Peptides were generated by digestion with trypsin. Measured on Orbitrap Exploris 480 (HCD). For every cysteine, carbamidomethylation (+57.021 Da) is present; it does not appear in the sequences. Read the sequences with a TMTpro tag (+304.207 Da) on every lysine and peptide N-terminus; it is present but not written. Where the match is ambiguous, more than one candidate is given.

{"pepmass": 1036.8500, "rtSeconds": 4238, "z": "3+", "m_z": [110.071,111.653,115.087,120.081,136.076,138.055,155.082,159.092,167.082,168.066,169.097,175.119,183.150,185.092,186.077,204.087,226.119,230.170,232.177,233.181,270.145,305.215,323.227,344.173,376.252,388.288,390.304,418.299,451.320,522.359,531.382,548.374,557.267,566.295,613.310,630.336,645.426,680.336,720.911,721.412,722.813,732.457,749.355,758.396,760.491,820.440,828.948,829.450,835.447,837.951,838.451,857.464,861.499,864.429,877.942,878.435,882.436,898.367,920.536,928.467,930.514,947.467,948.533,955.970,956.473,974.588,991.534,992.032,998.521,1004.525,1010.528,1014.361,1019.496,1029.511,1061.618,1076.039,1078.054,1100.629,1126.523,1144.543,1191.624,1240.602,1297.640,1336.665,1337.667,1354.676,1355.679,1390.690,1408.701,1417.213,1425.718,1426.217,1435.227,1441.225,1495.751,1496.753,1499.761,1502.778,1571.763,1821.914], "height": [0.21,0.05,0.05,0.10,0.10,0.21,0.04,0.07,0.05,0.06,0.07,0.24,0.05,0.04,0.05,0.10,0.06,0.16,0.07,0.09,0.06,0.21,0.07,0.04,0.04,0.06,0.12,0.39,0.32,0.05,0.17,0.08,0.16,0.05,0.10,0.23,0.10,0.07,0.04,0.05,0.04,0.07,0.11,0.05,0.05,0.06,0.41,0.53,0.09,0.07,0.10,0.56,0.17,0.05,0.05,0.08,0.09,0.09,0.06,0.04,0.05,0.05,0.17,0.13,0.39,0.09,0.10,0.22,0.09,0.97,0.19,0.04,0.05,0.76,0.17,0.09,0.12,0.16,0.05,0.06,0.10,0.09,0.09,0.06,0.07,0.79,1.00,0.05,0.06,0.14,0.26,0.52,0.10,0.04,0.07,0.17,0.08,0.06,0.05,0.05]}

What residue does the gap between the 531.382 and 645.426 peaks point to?
The spacing comes out at 114.044. That corresponds to asparagine (N), residue mass 114.043.

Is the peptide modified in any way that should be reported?
Yes. On the peptide: phosphorylation on S8.

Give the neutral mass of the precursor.
Taking the proton mass 1.00728 off the m/z and then multiplying by 3 gives 3107.528 Da.

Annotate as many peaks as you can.
159.092 = W immonium | 175.119 = y1 | 270.145 = int. PAT | 305.215 = cleaved tag | 344.173 = y2-NH3 | 390.304 = a1 | 418.299 = b1 | 531.382 = b2 | 557.267 = int. PSRTD | 613.310 = y5-NH3 | 630.336 = y5 | 645.426 = b3 | 720.911 = b11-H3PO4++ | 721.412 = b11-H3PO4++ isotope | 732.457 = b4 | 758.396 = y6 | 828.948 = b13-H3PO4++ | 829.450 = b13-H3PO4++ isotope | 857.464 = y7 | 861.499 = b5 | 877.942 = b13++ | 947.467 = y17-NH3++ | 955.970 = y17++ | 974.588 = b6 | 991.534 = b16-H3PO4++ | 992.032 = b16-H3PO4++ isotope | 1029.511 = y9 | 1100.629 = b8-H3PO4 | 1144.543 = y10 | 1240.602 = y11-NH3 | 1336.665 = y12-H2O | 1337.667 = y12-H2O isotope | 1354.676 = y12 | 1355.679 = y12 isotope

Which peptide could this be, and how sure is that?
LINSELGS[Phospho]PSRTDPLDGDVQPATWR 0.98

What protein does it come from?
Heparan-alpha-glucosaminide N-acetyltransferase (HGSNAT, Q68CP4), residues 236 to 260.